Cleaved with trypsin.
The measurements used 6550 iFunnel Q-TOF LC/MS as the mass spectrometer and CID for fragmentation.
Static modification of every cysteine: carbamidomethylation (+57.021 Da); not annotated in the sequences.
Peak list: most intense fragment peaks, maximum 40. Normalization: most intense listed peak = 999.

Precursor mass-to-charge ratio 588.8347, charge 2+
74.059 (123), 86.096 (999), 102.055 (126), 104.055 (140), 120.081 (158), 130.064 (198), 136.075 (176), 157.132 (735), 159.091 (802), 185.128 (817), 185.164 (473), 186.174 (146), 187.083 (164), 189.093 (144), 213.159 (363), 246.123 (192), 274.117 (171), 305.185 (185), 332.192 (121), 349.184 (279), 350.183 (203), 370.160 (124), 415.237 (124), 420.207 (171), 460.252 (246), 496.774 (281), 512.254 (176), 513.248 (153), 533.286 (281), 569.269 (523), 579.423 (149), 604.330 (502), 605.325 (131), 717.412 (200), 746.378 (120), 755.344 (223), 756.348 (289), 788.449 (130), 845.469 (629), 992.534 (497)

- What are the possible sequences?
  1) AIFGAIALDTGK (prob. 99%)

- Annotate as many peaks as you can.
  86.096,imm. L/I
185.128,b2
157.132,a2
845.469,y9
604.330,y6
992.534,y10
496.774,y10^2
533.286,y5
460.252,b5
717.412,y7
305.185,y3
420.207,y4
120.081,imm. F
788.449,y8
74.059,imm. T
332.192,b3

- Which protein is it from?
  Ribonuclease 3 (L484_002122, W9S4W8, Morus notabilis), residues 155 to 166.

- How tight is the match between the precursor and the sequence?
  Theoretical m/z = 588.8348, thus error = -0.2 ppm.

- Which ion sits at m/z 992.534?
  What appears at m/z 992.534 is y10, namely the last 10 residues (FGAIALDTGK), charge 1+.